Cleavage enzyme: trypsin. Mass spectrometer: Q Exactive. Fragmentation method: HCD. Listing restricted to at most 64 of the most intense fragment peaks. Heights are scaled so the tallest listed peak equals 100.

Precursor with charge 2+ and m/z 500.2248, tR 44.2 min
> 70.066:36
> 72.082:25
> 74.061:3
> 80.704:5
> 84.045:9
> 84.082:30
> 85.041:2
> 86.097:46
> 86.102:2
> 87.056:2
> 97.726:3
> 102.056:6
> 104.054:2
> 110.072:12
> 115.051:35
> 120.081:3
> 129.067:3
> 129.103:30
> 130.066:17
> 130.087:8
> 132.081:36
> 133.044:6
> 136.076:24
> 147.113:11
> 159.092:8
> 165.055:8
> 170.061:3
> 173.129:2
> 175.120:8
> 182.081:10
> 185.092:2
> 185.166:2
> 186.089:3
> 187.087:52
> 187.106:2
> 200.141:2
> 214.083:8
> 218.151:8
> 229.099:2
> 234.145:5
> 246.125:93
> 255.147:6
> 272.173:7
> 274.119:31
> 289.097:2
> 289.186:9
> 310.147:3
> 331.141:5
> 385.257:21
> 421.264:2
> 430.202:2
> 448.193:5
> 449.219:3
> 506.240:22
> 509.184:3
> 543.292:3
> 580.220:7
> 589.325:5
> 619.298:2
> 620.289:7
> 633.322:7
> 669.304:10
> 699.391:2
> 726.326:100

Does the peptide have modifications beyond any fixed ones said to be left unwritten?
Yes, report carbamidomethylation on C6.

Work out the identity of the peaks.
147.113 y1 +K
218.151 y2 +A
289.186 y3 +A
449.219 y4 +C(cam)
506.240 y5 +G
669.304 y6 +Y
726.326 y7 +G
274.119 b2 +SW
331.141 b3 +G
129.103 y1-H2O
130.087 y1-NH3
200.141 y2-H2O
448.193 y8-NH3^2+
246.125 a2
289.097 internal GC(cam)A
84.082 imm K-NH3
133.044 imm C(cam)
136.076 imm Y
159.092 imm W

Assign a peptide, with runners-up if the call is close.
SWGYGC(cam)AAK
Posterior probability: 99%

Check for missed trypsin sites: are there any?
The peptide contains none.

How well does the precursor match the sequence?
The expected m/z is 500.2213, making the error +7.0 ppm.